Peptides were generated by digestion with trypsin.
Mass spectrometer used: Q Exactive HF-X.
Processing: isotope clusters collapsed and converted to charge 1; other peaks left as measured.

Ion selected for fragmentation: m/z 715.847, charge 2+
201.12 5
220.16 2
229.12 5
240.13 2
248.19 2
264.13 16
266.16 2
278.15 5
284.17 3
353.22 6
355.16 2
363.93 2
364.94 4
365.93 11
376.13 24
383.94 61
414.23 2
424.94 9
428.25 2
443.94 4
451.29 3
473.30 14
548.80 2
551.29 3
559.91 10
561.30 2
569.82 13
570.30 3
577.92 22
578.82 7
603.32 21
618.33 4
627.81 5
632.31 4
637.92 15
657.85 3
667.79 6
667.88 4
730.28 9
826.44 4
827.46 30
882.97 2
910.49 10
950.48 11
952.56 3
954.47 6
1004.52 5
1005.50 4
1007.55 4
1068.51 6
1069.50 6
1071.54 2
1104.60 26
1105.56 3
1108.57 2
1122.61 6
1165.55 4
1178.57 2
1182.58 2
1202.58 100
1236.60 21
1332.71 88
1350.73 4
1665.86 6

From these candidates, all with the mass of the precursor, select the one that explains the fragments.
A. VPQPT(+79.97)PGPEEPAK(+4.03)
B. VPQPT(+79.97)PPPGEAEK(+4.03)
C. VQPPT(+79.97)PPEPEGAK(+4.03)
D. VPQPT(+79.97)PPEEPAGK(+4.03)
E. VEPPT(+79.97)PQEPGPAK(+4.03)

It is E, VEPPT(+79.97)PQEPGPAK(+4.03). Matches (b and y ions) = 0 for A, 0 for B, 0 for C, 0 for D and 5 for E.

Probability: 0.99
Peak labels: 201.12 = a2; 229.12 = b2; 355.16 = internal-PQE; 376.13 = internal-PPT(+79.97); 414.23 = y8++; 473.30 = y5; 603.32 = b6-H3PO4; 730.28 = internal-PPT(+79.97)PQE; 827.46 = y8; 910.49 = y9-H3PO4; 1007.55 = y10-H3PO4; 1104.60 = y11-H3PO4; 1182.58 = b12-H3PO4; 1202.58 = y11